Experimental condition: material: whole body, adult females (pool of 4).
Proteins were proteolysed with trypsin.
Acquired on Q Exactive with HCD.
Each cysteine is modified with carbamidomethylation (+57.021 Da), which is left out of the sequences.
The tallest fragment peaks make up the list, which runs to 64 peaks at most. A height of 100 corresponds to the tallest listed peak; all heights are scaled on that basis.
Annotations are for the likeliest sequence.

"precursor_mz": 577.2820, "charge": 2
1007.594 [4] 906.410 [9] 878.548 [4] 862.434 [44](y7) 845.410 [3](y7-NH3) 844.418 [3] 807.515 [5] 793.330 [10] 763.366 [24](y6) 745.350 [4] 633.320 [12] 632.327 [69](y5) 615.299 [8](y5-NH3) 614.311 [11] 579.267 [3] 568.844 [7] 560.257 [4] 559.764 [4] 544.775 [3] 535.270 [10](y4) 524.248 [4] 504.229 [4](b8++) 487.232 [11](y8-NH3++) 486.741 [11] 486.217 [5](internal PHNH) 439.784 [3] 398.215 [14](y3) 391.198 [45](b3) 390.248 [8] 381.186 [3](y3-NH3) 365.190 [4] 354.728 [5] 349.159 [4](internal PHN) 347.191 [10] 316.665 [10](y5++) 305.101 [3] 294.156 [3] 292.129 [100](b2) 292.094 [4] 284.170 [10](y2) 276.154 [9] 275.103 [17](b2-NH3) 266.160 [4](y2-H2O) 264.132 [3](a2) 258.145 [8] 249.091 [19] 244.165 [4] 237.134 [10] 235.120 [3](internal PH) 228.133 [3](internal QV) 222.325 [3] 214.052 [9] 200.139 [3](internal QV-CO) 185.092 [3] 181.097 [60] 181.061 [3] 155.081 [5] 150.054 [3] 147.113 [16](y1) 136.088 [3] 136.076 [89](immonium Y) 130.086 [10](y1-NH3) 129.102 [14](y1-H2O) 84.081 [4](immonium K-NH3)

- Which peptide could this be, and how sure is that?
  YQVMPHNHK (firm, 99%)